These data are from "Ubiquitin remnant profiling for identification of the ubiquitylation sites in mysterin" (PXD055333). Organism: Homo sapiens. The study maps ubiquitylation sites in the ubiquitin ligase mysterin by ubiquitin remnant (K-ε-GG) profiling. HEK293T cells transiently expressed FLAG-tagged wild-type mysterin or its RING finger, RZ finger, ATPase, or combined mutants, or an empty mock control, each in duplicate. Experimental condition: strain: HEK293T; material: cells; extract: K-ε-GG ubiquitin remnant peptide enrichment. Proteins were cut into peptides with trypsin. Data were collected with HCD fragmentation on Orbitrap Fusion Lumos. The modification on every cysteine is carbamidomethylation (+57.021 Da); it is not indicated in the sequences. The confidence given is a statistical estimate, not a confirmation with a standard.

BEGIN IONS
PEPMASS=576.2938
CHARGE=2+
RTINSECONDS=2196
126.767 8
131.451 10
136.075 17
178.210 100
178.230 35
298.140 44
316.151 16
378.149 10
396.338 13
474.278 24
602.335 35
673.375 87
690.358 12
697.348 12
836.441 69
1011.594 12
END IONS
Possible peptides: {"DSLYAQGK[GG]R": 0.99}
Formula: C48H78N16O17; Error: -0.0 ppm; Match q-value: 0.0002; Protein: Large ribosomal subunit protein eL42 (RPL36A, P83881); Taxon: Homo sapiens
Peak assignments: 136.075 -> imm(Y) | 298.140 -> b(3)-H2O | 316.151 -> b(3) | 474.278 -> y(3) | 602.335 -> y(4) | 673.375 -> y(5) | 836.441 -> y(6)